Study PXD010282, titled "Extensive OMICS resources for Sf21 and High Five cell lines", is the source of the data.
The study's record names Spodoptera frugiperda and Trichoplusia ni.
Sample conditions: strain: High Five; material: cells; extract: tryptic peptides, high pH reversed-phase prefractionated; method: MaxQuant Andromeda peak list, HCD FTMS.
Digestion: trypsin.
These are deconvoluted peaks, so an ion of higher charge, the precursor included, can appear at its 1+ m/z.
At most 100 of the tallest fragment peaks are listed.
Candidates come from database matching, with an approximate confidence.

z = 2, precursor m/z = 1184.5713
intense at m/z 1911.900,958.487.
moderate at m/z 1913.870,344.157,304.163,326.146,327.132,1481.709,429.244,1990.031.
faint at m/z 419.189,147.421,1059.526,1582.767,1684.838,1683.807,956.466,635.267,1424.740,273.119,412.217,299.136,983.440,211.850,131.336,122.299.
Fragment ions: y2 304.163, y3 419.189, y5 635.267, y8 958.487, y9 1059.526, y13 1481.709, y14 1582.767, y15 1683.807, y17 1911.900, y17++ 956.466, b3 273.119, b4 344.157, b4-H2O 326.146, b4-NH3 327.132
Likeliest peptide: QGSAIPMTTGTTYTPLITDDER
How sure: 0.99
PTMs: none
Formula: C100H162N26O38S
Monoisotopic mass: 2367.1264 Da
Precursor mass error: +0.7 ppm
Explained intensity: 76%
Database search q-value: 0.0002
Species: Trichoplusia ni
Neutral mass: 2367.128 Da
Stretches of unproven order: Q1-S3, P6-M7, G10-Y13, P15-I17, T18-D19, E21-R22